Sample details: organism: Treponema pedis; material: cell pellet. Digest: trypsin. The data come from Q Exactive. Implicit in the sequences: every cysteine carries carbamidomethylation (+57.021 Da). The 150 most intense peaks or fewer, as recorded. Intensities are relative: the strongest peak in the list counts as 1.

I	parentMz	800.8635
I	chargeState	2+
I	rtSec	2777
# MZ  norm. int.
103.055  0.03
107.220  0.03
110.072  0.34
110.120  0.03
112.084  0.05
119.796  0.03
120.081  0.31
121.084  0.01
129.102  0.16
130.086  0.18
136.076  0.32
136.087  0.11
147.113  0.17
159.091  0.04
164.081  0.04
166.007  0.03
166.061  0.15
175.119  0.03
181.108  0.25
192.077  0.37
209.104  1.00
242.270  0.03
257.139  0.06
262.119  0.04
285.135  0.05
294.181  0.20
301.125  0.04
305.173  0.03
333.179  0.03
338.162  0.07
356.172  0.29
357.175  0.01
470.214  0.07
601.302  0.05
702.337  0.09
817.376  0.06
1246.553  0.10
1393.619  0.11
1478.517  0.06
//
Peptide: AHFNWQDTGSYFK 0.99
Mods: none
Monoisotopic mass: 1599.7106 Da
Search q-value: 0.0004
From protein: Aminotransferase (TPE_1960, S6A8U4)
Position in protein: 181-193
Neutral mass: 1599.712 Da
Stretches of unproven order: A1-H2, W5-Q6, G9-Y11
Peak assignments: H immonium at 110.072; F immonium at 120.081; F immonium isotope at 121.084; y1-H2O at 129.102; y1-NH3 at 130.086; Y immonium at 136.076; y1 at 147.113; W immonium at 159.091; a2 at 181.108; b2 at 209.104; int HF-CO at 257.139; int FN at 262.119; int HF at 285.135; y2 at 294.181; b3-H2O at 338.162; b3 at 356.172; b3 isotope at 357.175; b4 at 470.214; y5 at 601.302; y6 at 702.337; y7 at 817.376